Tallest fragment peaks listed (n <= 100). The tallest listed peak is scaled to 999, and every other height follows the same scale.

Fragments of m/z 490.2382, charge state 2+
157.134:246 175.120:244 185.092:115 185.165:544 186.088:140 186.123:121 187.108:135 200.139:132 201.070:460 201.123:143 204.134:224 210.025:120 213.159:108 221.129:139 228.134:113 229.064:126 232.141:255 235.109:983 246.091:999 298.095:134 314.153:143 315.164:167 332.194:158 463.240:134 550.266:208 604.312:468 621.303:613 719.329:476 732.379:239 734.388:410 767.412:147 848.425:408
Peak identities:
y2-H2O 186.123
y2-NH3 187.108
y2 204.134
b2-NH3 229.064
b2 246.091
y3-NH3 315.164
y3 332.194
y5 550.266
y6 621.303
y7 734.388
y8 848.425
Proposed sequence: MNLASMQGK
Probability correct: 99%
Other candidates: nothing close
Formula: C39H70N12O13S2
Theoretical neutral mass: 978.4627 Da
Share of listed intensity explained: 39%
Backbone bonds with an ion: 6 of 8
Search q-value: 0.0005
Residues whose order the peaks leave open: S5-M6, G8-K9

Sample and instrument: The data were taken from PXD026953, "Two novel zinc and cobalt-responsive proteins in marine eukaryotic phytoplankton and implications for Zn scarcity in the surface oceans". Sample conditions: organism: Thalassiosira pseudonana; strain: CCMP1335; material: whole cells; treatment: cobalt added (no zinc); time: log phase; medium: EDTA-buffered trace metal seawater medium. Digestion enzyme: trypsin. What were the spectra measured on? Q Exactive.